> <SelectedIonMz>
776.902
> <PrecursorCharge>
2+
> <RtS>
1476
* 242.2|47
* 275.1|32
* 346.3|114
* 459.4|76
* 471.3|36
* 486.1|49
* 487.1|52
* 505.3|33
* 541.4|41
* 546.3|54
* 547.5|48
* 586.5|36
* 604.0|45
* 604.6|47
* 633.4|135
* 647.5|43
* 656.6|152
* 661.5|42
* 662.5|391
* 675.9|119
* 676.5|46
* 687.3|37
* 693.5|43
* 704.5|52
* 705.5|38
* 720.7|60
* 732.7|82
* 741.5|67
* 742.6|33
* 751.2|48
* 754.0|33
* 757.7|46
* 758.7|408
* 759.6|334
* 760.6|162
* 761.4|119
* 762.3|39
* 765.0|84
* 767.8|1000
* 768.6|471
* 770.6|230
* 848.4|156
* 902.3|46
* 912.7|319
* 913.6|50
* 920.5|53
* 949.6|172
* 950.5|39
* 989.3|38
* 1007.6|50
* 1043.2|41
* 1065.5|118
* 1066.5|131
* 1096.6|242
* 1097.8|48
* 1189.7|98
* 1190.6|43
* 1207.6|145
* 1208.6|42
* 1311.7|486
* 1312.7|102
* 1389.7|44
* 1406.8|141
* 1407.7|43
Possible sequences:
1. IQSQFTSGASSIAQK (confidence 99%)
Mods: none
Chemical formula: C66H109N19O24
Intensity explained: 51%
Backbone bonds with an ion: 12 of 14
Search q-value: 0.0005
Neutral mass: 1551.789 Da
Peak assignments: 275.1 -> y2, 346.3 -> y3, 459.4 -> y4, 546.3 -> y5, 633.4 -> y6, 704.5 -> y7, 761.4 -> y8, 848.4 -> y9, 949.6 -> y10, 1096.6 -> y11, 1311.7 -> y13, 656.6 -> y13^2, 242.2 -> b2, 920.5 -> b9, 1007.6 -> b10, 1207.6 -> b12, 1406.8 -> b14, 586.5 -> b5-H2O, 687.3 -> b6-H2O, 1189.7 -> b12-H2O, 1389.7 -> b14-NH3, 1066.5 -> a11, 767.8 -> precursor-H2O^2, 762.3 -> y8 iso1, 950.5 -> y10 iso1, 1097.8 -> y11 iso1, 1208.6 -> b12 iso1, 1312.7 -> y13 iso1, 1407.7 -> b14 iso1

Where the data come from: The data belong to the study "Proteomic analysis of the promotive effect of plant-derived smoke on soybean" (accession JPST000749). Sample conditions: organism: Glycine max (soybean). Peptides were generated by digestion with trypsin. Acquisition was done on LTQ Orbitrap. Low-resolution MS/MS; allow 0.5 m/z on fragment masses.